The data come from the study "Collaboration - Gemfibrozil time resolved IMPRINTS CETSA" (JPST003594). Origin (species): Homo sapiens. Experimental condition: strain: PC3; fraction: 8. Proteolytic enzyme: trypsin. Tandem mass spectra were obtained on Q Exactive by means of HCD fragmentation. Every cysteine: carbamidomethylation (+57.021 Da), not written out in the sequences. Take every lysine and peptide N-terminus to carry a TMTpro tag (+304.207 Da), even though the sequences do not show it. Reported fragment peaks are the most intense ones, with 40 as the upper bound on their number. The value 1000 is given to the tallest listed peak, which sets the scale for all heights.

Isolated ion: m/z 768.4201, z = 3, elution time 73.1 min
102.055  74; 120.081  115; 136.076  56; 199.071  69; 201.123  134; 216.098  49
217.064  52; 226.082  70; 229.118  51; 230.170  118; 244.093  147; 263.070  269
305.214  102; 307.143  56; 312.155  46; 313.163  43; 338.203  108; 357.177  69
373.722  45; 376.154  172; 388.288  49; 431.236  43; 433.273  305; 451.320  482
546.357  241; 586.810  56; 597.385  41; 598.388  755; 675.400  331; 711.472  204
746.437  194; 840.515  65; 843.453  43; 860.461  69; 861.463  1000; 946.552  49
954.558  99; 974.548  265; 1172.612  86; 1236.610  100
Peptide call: QLEADIM[Oxidation]DINEIFK - confident, 99%
Formula: C90[13C]14H169N19[15N]4O32S; Monoisotopic mass: 2302.2376 Da; Precursor error: +0.4 ppm; Explained intensity: 87%; Backbone bonds with an ion: 12 of 13; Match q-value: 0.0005; Measured neutral mass: 2302.238 Da; Residues the ladder does not order: M7-D8
Peaks accounted for: 861.463: b(5); 598.388: y(2); 451.320: y(1); 675.400: b(3); 433.273: b(1); 263.070: int. M[Oxidation]D; 974.548: b(6); 546.357: b(2); 711.472: y(3); 746.437: b(4); 376.154: int. DIM[Oxidation]; 244.093: int. NE; 201.123: int. DI-CO; 120.081: immonium F; 305.214: intact tag; 1236.610: b(8); 954.558: y(5); 1172.612: b(8)-CH4SO; 102.055: immonium E; 226.082: int. NE-H2O; 357.177: int. INE; 840.515: y(4); 229.118: int. DI; 946.552: a(6); 216.098: int. NE-CO; 843.453: b(5)-H2O